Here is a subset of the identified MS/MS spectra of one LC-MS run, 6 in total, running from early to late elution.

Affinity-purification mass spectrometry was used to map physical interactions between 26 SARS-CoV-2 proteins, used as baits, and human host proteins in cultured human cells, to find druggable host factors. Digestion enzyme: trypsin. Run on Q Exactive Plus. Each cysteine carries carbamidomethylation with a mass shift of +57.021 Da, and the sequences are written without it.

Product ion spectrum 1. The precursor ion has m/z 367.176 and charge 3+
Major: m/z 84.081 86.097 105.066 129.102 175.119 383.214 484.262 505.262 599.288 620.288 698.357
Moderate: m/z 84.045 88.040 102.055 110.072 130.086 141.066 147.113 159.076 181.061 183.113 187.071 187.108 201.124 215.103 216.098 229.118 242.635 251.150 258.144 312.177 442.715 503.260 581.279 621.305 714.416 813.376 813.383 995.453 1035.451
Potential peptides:
1. SQADVDTAHR [0.99]
Explained intensity: 50%
Identified fragments: {"y5": 599.29, "y4": 484.26, "y6": 698.36, "y1": 175.12, "y3": 383.21, "b2": 216.10, "y2": 312.18, "int(DV-28)": 187.11, "Imm-Q-17": 84.05, "Imm-H": 110.07, "int(AD)": 187.07, "Imm-D": 88.04, "y7": 813.38, "int(DV)": 215.10, "y8(2+)": 442.72, "y9-17": 995.45, "int(AD-28)": 159.08, "y4(2+)": 242.64, "y5-18": 581.28}

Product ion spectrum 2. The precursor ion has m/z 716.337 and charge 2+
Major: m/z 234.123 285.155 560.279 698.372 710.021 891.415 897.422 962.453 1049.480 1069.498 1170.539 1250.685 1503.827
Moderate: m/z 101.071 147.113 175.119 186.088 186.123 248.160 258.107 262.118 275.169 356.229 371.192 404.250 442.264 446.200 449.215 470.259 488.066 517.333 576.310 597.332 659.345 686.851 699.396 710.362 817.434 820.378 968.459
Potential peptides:
1. NFTTAPAICHDGK [0.90]
Explained intensity: 28%
Identified fragments: {"y8": 897.42, "a2": 234.12, "y10": 1069.50, "b2": 262.12, "y2-18": 186.12, "int(TTAP)": 371.19, "y9": 968.46, "y1": 147.11, "b4-18": 446.20, "y8(2+)": 449.22}
Probably co-isolated: VANVSAAEDSVSQR [z=2] - y1 175.12, b3 285.16, y5 576.31, y7 820.38, y8 891.42, y9 962.45, y10 1049.48

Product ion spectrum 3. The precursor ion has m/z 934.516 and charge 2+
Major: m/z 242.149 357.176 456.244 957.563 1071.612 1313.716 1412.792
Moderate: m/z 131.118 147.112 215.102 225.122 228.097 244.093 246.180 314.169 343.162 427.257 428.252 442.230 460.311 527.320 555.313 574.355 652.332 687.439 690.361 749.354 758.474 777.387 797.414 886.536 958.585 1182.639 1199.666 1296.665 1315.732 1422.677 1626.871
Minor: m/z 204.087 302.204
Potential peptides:
1. LQDVVNQNAQALNTLVK [0.99]
Explained intensity: 88%
Identified fragments: {"y12": 1313.72, "b3": 357.18, "y10": 1071.61, "b4": 456.24, "b2": 242.15, "y13": 1412.79, "y9": 957.56, "y15": 1626.87, "a4": 428.25, "y11": 1199.67, "y8": 886.54, "y7": 758.47, "y5": 574.36, "int(QDVV)": 442.23, "y6": 687.44, "y11-17": 1182.64, "b6-17": 652.33, "y1": 147.11, "int(QD)": 244.09, "y2": 246.18, "b2-17": 225.12, "b7": 797.41, "int(QDV)": 343.16, "int(DVV)": 314.17, "a5": 527.32, "y4": 460.31, "int(DV)": 215.10, "b5": 555.31}

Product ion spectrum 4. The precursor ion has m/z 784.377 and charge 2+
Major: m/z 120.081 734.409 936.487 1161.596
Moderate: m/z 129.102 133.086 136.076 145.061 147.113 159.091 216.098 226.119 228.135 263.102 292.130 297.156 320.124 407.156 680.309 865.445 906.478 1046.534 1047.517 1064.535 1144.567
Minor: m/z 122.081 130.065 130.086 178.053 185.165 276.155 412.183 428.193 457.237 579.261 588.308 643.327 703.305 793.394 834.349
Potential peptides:
1. SGFDPQAMPTFLEK [0.99]
Explained intensity: 82%
Identified fragments: {"y10": 1161.60, "y6": 734.41, "y8": 936.49, "Imm-F": 120.08, "y7": 865.45, "int(PQ)": 226.12, "b4": 407.16, "int(FD)": 263.10, "y9-17": 1047.52, "y1": 147.11, "int(PQA)": 297.16, "b3": 292.13, "y10-17": 1144.57, "y9-18": 1046.53, "b2": 145.06, "y9": 1064.54, "int(GFD)": 320.12, "y1-18": 129.10, "y2": 276.16, "b8": 834.35, "b7": 703.31, "y1-17": 130.09, "int(PQAM)": 428.19, "int(DPQA)": 412.18}

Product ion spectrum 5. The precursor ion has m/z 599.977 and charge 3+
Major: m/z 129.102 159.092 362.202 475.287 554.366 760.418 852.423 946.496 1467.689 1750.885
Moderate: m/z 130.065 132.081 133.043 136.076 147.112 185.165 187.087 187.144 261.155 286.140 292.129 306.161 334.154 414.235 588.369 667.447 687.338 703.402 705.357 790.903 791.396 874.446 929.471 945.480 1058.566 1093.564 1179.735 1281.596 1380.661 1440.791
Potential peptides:
1. GKDLYQFWGDIITNK [0.99]
Explained intensity: 63%
Identified fragments: {"y7": 760.42, "Imm-W": 159.09, "y8": 946.50, "y3": 362.20, "b7": 852.42, "y4": 475.29, "y1-18": 129.10, "Imm-Y": 136.08, "y5": 588.37, "b6": 705.36, "y9": 1093.56, "y6": 703.40, "b6-18": 687.34, "y8-17": 929.47, "y2": 261.16, "int(YQ)": 292.13, "int(FW)": 334.15, "b4": 414.24, "int(GDI)": 286.14, "int(FW-28)": 306.16, "y1": 147.11}

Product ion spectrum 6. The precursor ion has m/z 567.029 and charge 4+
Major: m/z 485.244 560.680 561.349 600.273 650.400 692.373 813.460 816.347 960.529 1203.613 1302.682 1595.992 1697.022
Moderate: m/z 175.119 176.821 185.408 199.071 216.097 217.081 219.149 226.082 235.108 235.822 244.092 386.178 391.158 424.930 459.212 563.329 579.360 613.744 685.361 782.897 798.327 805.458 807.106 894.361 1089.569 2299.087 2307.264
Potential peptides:
1. NRDVDTDFVNEFYAYLRK [0.99]
Explained intensity: 64%
Identified fragments: {"y9": 1203.61, "b7": 816.35, "y6": 813.46, "y7": 960.53, "y5": 650.40, "b5": 600.27, "y10": 1302.68, "b4": 485.24, "y4-18": 561.35, "int(NE)": 244.09, "y4": 579.36, "int(NE-28)": 216.10, "int(DT)": 217.08, "y8": 1089.57, "int(DT-18)": 199.07, "int(YA)": 235.11, "b3": 386.18, "int(NE-18)": 226.08, "int(NEF)": 391.16, "y12(2+)": 782.90}